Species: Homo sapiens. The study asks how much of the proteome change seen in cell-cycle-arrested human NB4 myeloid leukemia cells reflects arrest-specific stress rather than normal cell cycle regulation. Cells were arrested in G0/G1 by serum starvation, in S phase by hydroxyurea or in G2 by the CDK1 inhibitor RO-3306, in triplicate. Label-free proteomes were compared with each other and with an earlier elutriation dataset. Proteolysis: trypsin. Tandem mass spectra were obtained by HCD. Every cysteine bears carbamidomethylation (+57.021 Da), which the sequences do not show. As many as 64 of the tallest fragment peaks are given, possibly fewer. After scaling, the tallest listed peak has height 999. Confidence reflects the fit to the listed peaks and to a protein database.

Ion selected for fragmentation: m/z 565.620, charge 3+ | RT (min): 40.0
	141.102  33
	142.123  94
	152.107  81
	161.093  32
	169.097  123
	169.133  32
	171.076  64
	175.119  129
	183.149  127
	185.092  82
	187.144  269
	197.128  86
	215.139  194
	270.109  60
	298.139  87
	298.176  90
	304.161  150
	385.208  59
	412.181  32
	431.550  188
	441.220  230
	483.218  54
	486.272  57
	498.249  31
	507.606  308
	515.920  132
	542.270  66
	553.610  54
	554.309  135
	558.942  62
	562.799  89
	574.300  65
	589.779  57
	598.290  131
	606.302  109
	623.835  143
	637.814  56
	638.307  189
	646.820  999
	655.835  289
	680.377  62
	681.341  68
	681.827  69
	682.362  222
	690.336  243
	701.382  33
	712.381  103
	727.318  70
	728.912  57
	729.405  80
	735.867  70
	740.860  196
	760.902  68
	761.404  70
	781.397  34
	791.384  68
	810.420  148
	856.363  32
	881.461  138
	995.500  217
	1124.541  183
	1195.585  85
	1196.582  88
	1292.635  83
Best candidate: LTTSPAQ(deam)NAQQLHER
ID confidence: firm
Next best: -
Modified residues: deamidation on Q7
Formula: C70H115N23O26
Calculated monoisotopic mass: 1693.8384 Da
Matched intensity: 64%
From protein: Engulfment and cell motility protein 1 (ELMO1, Q92556)
Protein positions: 77-91
Organism: Homo sapiens
Measured neutral mass: 1693.838 Da
Peak assignments:
175.119 y1
304.161 y2
441.220 y3
554.309 y4
682.362 y5
810.420 y6
881.461 y7
995.500 y8
498.249 y8++
1124.541 y9
1195.585 y10
598.290 y10++
1292.635 y11
646.820 y11++
690.336 y12++
740.860 y13++
791.384 y14++
215.139 b2
589.779 y10-NH3++
637.814 y11-H2O++
638.307 y11-NH3++
681.827 y12-NH3++
197.128 b2-H2O
298.176 b3-H2O
385.208 b4-H2O
187.144 a2
141.102 internal PA-CO
169.097 internal PA
185.092 internal SP
298.139 internal PAQ(deam)
412.181 internal PAQ(deam)N
483.218 internal PAQ(deam)NA
1196.582 y10 iso1